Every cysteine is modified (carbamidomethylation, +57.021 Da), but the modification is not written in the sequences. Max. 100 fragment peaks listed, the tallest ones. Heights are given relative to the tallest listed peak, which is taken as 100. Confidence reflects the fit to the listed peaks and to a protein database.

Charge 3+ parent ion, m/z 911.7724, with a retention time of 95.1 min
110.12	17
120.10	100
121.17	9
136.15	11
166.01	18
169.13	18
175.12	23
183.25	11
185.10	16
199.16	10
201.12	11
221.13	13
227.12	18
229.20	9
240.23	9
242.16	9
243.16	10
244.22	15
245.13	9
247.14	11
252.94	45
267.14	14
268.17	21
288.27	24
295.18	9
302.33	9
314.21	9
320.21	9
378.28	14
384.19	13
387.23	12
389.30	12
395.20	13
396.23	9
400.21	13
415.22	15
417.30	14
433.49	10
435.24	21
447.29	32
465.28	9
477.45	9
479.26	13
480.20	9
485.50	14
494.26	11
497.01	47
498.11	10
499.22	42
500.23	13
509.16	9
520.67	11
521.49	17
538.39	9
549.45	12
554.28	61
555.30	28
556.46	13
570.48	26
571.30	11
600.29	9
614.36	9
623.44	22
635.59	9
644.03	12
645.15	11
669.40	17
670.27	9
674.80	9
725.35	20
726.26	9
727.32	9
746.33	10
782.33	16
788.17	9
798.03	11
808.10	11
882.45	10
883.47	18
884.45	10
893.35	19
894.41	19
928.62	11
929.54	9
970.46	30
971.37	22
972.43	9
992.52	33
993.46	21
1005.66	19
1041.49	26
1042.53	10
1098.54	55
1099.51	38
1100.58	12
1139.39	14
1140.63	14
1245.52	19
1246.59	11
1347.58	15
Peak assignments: F immonium (120.10), y4 (554.28), y10 (1098.54), b9++ (497.01), b4 (499.22), y10 M+1 (1099.51), b9 (992.52), b8++ (447.29), y8 (970.46), y4 M+1 (555.30), y9 (1041.49), b10++ (570.48), y2 (288.27), y1 (175.12), y11++ (623.44), y8 M+1 (971.37), b9 M+1 (993.46), b6 (725.35), y11 (1245.52), b8 (893.35), y7 (883.47), y5 (669.40), H immonium (110.12), y6 (782.33), y3 (417.30), b4 M+1 (500.23), b3 (384.19), y3-NH3 (400.21), b11++ (644.03), b2 (247.14), y14++ (798.03), y11 M+1 (1246.59), y7 M+1 (884.45), b16++ (882.45), y9 M+1 (1042.53), y5 M+1 (670.27), b6 M+1 (726.26)
Likeliest peptide: VM(+15.99)HDPEPAVFFTTFGASTLDHELR, confident
PTMs: oxidation on M2; Calculated monoisotopic mass: 2732.2905 Da; Backbone bonds with an ion: 19 of 23; Observed mass: 2732.295 Da; Stretches of unproven order: V1-M2, P5-E6, P7-A8

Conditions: Organism: Salmonella phage SPN3US. Experimental condition: material: cells; medium: M9CA medium with glucose. The proteins underwent trypsin digestion. Data acquired on Orbitrap Fusion Lumos. Expect fragment mass errors of up to 0.5 m/z.